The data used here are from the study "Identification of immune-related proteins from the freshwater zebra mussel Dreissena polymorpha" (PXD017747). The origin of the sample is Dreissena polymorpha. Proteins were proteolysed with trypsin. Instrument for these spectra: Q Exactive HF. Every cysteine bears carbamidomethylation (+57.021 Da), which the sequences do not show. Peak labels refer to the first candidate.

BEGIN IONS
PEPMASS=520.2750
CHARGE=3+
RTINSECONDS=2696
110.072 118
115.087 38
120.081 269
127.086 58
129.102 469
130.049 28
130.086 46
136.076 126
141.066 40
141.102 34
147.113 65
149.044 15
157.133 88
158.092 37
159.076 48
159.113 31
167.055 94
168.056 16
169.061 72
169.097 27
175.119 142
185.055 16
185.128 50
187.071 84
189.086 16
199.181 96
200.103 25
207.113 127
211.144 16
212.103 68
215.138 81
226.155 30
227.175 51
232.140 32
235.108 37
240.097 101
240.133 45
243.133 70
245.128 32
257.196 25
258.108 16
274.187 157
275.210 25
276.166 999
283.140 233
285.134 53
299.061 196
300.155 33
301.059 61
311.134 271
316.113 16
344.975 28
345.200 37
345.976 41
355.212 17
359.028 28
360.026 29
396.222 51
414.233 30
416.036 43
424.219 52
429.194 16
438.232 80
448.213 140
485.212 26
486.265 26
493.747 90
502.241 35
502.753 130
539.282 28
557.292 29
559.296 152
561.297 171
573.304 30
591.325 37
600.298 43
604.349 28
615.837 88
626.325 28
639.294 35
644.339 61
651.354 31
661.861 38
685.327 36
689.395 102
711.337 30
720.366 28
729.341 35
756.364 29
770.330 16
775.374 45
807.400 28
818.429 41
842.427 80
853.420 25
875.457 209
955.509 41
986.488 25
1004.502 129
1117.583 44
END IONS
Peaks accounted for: 157.133 is AL-CO internal; 158.092 is y(1)-NH3; 159.076 is a(2); 169.061 is b(2)-H2O; 175.119 is y(1); 185.128 is AL internal; 187.071 is b(2); 199.181 is LL-CO internal; 200.103 is GAA internal; 215.138 is LE-CO internal; 227.175 is LL internal; 240.097 is b(3)-H2O; 243.133 is LE internal; 258.108 is b(3); 276.166 is y(2); 300.155 is LEG internal; 311.134 is b(4)-H2O; 316.113 is EGE internal; 345.200 is y(6)²⁺; 414.233 is KLGD internal; 424.219 is b(5)-H2O; 429.194 is LEGE internal; 438.232 is y(8)²⁺; 448.213 is y(4); 493.747 is y(9)-H2O²⁺; 502.753 is y(9)²⁺; 559.296 is y(10)²⁺; 561.297 is y(5); 615.837 is y(11)²⁺; 651.354 is y(12)²⁺; 689.395 is y(6); 818.429 is y(7); 875.457 is y(8); 986.488 is y(9)-H2O; 1004.502 is y(9); 1117.583 is y(10)
Peptide call: EGAALLEGEKLGDTR (confidence 99%)
Monoisotopic mass: 1557.7999 Da; Explained intensity: 51%; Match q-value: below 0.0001; Protein match: Uncharacterized protein (DPMN_130614, A0A9D4HBB2); Species: Dreissena polymorpha; Residues whose order the peaks leave open: E1-G2, G12-D13